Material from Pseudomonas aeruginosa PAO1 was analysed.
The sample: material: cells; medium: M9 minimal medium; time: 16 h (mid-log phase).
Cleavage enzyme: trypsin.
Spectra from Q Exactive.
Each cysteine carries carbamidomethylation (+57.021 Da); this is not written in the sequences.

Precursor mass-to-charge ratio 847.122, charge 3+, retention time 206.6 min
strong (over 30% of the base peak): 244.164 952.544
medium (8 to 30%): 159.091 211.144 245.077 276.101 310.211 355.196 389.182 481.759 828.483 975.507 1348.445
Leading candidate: LPVIATLDELDEAALM[+15.9949]QILTEPK (high, 90%)
Modifications: oxidation on M16
Theoretical neutral mass: 2538.3503 Da
Taxon: Pseudomonas aeruginosa
Residues the ladder does not order: L1-P2, I4-E9, L10-L15, Q17-E21, P22-K23
Fragment matches:
| m/z | ion |
|---|---|
| 244.164 | y(2) +PK |
| 828.483 | y(7) |
| 975.507 | y(8) +M[+15.9949] |
| 211.144 | b(2) +LP |
| 310.211 | b(3) +V |
| 952.544 | b(9) |
| 355.196 | y(3)-H2O |
| 245.077 | internal DE |
| 276.101 | internal M[+15.9949]Q |
| 389.182 | internal LM[+15.9949]Q |